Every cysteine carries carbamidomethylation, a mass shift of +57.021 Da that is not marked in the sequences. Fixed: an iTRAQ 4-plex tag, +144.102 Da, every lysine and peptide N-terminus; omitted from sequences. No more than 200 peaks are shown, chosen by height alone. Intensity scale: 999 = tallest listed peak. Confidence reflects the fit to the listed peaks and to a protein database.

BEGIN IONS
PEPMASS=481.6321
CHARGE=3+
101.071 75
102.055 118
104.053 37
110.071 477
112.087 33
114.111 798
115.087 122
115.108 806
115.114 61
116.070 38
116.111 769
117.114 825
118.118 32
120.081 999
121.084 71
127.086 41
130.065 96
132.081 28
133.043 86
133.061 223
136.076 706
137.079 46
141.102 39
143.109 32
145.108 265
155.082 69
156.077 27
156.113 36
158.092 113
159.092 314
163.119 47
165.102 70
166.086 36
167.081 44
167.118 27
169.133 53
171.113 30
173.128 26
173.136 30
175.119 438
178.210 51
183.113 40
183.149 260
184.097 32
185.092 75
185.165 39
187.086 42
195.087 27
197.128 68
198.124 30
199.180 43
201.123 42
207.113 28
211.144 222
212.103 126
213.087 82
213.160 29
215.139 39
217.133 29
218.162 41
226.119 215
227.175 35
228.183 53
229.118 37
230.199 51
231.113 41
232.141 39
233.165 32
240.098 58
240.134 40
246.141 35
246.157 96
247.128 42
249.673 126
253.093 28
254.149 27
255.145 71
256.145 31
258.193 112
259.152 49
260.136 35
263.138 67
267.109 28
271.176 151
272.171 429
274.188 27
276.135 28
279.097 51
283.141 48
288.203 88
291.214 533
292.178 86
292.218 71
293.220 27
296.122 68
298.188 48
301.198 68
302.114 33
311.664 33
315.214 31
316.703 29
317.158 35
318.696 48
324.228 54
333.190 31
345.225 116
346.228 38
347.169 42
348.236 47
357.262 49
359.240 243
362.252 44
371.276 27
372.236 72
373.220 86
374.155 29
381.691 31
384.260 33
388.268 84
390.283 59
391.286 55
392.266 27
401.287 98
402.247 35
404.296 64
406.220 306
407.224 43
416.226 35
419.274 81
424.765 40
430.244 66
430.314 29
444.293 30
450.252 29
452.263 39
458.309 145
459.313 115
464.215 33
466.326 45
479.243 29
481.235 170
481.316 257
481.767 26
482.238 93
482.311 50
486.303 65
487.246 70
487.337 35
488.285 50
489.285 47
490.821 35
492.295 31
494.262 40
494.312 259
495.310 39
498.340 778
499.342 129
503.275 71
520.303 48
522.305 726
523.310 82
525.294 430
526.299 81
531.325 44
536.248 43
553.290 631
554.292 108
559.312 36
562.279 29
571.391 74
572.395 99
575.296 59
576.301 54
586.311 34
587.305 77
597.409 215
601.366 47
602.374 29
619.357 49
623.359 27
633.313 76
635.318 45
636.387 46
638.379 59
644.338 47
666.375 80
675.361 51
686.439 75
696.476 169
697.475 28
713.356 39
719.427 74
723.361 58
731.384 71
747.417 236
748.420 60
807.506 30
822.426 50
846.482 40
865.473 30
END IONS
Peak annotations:
mz,ion
175.119,y_1+ +R
288.203,y_2+ +I
401.287,y_3+ +L
498.340,y_4+ +P
249.673,y_4++
597.409,y_5+ +V
696.476,y_6+ +V
246.157,b_1+ +T
359.240,b_2+ +L
522.305,b_3+ +Y
619.357,b_4+ +P
747.417,b_5+ +Q
846.482,b_6+ +V
158.092,y_1-NH3+
271.176,y_2-NH3+
384.260,y_3-NH3+
807.506,y_7-NH3+
218.162,a_1+
494.312,a_3+
324.228,internal PLI
101.071,imm Q
112.087,imm R-NH3
136.076,imm Y
145.108,intact tag
114.111,reporter ion
115.108,reporter ion
115.114,reporter ion
116.111,reporter ion
117.114,reporter ion
118.118,reporter ion 13C
137.079,imm Y 13C
499.342,y_4+ 13C
523.310,b_3+ 13C
697.475,y_6+ 13C
748.420,b_5+ 13C
Suggested sequence: TLYPQVVPLIR
Confidence: 99%
Elemental formula: C66[13C]3H115N16[15N]O16
Calculated mass: 1441.8779 Da
Explained intensity: 40%
Backbone bonds with an ion: 10 of 10
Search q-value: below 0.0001
Organism: Mus musculus
Measured neutral mass: 1441.874 Da
Order not shown by the fragments: none

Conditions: Organism of origin: Mus musculus. Experimental condition: material: sperm; itraq mix: Cmtm4 knockout and wild type. enzyme=trypsin. Instrument = Q Exactive.